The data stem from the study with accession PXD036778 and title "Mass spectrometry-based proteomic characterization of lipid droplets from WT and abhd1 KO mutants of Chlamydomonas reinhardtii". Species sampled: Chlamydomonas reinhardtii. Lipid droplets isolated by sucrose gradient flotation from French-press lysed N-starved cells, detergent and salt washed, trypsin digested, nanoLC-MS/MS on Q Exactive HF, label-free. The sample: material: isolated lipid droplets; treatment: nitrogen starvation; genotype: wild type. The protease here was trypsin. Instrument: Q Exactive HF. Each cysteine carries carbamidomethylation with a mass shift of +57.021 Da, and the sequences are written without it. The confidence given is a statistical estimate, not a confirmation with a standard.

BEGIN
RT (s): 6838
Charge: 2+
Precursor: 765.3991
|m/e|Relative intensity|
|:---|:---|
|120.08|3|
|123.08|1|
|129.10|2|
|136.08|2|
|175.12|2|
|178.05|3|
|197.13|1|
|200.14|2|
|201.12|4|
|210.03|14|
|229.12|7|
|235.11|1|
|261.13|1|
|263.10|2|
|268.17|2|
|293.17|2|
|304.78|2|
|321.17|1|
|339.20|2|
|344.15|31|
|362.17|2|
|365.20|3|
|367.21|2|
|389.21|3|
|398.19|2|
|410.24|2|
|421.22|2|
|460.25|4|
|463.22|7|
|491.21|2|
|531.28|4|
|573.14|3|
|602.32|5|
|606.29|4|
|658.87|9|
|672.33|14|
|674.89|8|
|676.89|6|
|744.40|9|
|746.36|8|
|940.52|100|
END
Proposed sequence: DLDFVPVAAAAAGAGGK
Probability: 99%
PTMs: none
Elemental formula: C68H108N18O22
Intensity explained: 68%
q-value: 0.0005
Taxon: Chlamydomonas reinhardtii
Residues whose order the peaks leave open: D1-L2, P6-V7, G13-K17
Interpreted peaks:
389.21 y5
460.25 y6 +A
531.28 y7 +A
602.32 y8 +A
744.40 y10 +AA
940.52 y12 +PV
229.12 b2 +DL
344.15 b3 +D
491.21 b4 +F
129.10 y1-H2O
201.12 a2
463.22 a4
197.13 VP internal
235.11 DF-CO internal
263.10 DF internal
268.17 PVA internal
339.20 PVAA internal
362.17 DFV internal
410.24 PVAAA internal
120.08 F immonium